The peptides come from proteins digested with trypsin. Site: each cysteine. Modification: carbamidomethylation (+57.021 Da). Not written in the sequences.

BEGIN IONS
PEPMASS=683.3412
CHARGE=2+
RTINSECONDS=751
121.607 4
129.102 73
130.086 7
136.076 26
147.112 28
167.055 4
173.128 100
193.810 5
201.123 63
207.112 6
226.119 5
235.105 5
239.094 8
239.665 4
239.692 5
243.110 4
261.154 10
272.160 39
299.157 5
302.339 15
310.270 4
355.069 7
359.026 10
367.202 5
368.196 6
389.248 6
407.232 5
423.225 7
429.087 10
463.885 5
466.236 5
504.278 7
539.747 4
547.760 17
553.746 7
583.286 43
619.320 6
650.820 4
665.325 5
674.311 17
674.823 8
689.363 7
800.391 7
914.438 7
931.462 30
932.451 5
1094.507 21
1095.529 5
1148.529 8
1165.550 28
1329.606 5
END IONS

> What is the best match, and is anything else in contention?
SIAYNQNADKNK (0.99)

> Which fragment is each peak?
147.112 = y1; 261.154 = y2; 389.248 = y3; 504.278 = y4; 689.363 = y6; 931.462 = y8; 466.236 = y8 2+; 1094.507 = y9; 547.760 = y9 2+; 1165.550 = y10; 583.286 = y10 2+; 201.123 = b2; 272.160 = b3; 129.102 = y1-H2O; 130.086 = y1-NH3; 800.391 = y7-NH3; 914.438 = y8-NH3; 1148.529 = y10-NH3; 173.128 = a2; 674.823 = precursor-NH3 2+; 207.112 = int AY-CO; 235.105 = int AY; 243.110 = int NQ; 136.076 = imm Y